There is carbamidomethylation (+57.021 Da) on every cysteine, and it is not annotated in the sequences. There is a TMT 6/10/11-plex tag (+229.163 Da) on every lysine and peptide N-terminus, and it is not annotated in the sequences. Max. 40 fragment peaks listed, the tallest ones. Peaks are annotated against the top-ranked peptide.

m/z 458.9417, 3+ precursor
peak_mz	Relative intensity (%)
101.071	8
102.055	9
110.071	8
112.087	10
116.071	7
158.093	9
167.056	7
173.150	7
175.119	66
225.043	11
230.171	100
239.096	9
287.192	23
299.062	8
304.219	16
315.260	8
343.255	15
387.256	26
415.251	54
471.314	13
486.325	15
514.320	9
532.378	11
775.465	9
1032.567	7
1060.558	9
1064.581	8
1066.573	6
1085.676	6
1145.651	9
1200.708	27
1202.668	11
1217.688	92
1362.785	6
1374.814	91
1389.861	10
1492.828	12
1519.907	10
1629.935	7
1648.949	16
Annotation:
175.119,y(1)
775.465,y(4)
1032.567,y(6)
343.255,b(1)
471.314,b(2)
1085.676,b(5)
1200.708,b(6)
158.093,y(1)-NH3
315.260,a(1)
1374.814,prec
101.071,imm(Q)
102.055,imm(E)
112.087,imm(R-NH3)
230.171,whole tag
Potential peptides: {"LQEQKDR": "98%"}
PTMs: only the fixed ones
Share of listed intensity explained: 48%
Cleavages seen: 5 of 6
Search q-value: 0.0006
Protein match: PSME3-interacting protein (PSME3IP1, Q9GZU8)
Residues: 58-64
Protein's organism: Homo sapiens
Neutral mass: 1373.803 Da
Order taken from the database: Q4-K5

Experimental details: Sampled organism(s): Homo sapiens. Enzyme: trypsin. Instrument = Q Exactive HF-X. Multiply charged fragments may be listed at their singly charged m/z, since the data were charge-deconvoluted.